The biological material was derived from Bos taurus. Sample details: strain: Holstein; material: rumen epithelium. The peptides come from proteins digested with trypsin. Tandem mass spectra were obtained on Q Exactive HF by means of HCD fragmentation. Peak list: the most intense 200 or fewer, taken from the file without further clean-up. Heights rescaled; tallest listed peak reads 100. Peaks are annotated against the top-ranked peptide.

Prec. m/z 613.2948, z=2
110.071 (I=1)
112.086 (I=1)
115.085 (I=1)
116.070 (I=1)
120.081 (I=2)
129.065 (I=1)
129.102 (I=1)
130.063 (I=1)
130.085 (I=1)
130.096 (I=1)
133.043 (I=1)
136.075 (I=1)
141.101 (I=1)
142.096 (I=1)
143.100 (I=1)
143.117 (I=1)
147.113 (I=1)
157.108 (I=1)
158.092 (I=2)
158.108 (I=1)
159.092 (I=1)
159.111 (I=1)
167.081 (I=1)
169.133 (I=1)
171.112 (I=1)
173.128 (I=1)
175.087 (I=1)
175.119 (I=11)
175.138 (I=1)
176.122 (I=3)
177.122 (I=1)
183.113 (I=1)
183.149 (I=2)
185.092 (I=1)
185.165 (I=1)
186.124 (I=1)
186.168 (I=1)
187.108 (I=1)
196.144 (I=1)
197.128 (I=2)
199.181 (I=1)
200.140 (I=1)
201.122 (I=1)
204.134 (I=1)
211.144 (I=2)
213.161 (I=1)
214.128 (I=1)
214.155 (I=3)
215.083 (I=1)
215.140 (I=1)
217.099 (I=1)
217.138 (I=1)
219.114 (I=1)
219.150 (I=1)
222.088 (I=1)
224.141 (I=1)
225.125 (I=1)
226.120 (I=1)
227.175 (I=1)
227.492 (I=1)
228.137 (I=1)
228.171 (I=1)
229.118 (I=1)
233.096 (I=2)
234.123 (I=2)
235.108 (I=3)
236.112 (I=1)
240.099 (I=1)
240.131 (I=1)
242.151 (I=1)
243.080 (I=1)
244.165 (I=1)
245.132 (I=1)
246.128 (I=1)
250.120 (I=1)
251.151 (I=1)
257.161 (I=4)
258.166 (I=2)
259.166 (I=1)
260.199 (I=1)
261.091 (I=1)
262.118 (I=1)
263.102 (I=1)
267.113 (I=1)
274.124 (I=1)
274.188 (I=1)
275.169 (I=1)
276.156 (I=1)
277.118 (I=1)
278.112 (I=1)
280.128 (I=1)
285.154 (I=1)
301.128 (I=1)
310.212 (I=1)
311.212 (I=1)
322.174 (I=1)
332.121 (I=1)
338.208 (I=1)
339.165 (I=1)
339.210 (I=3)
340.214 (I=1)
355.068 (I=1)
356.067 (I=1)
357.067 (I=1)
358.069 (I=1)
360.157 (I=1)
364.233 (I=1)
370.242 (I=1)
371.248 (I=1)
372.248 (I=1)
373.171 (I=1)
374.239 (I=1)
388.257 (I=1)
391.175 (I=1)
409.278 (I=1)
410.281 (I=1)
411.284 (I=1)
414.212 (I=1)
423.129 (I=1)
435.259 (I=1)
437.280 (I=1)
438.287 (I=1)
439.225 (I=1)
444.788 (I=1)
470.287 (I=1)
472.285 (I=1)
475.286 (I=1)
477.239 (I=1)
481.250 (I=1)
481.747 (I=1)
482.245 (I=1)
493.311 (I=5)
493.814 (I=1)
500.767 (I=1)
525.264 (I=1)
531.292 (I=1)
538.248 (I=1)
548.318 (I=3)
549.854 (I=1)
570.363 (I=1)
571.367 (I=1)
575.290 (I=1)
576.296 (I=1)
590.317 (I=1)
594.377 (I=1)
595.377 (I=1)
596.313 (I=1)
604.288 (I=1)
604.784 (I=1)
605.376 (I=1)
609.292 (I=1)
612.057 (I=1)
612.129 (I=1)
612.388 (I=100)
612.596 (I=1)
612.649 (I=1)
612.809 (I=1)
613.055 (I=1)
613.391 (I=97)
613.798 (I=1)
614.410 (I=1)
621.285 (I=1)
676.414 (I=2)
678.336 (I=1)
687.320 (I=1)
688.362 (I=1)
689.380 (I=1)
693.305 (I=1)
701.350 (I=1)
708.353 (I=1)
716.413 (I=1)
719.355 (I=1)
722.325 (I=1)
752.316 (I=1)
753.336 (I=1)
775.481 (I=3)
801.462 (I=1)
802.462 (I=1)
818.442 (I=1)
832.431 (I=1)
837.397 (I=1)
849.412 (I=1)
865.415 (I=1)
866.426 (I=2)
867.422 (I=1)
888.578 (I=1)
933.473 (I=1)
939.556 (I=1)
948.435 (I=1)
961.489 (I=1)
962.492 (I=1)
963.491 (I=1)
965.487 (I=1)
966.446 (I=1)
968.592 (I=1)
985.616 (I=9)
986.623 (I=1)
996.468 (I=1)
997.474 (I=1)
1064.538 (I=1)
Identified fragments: Imm-F at 120.08 | y1-H2O at 129.10 | y1-NH3 at 130.09 | y1 at 147.11 | a2 at 233.10 | b2-H2O at 243.08 | y2 at 260.20 | b2 at 261.09 | b3 at 360.16 | y3 at 374.24 | y4 at 475.29 | y5 at 590.32 | prec-H2O^2+ at 604.29 | prec-H2O^2+ isotope at 604.78 | y6-H2O at 701.35 | y6 at 719.36 | y7 at 866.43 | y7 isotope at 867.42 | y8 at 965.49
Proposed peptide: EMVFEDTNLK
Certainty: 90%
Alternative assignments: n/a
Mods: none; Calculated monoisotopic mass: 1224.5696 Da; Error: +4.4 ppm; Share of listed intensity explained: 4%; Bond coverage: 8 of 9; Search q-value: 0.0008; Protein match: Tyrosine-protein phosphatase non-receptor type (PTPN1, A0AAA9TFV5); Taxon: Bos taurus; Neutral mass: 1224.575 Da; Order taken from the database: E1-M2
Probably mixed in: NFEEVAFDEK (2+, m/z 614.28): b2 at 262.12 | y2 at 276.16 | y4 at 538.25 | y5 at 609.29 | y6 at 708.35 | y7 at 837.40 | y8 at 966.45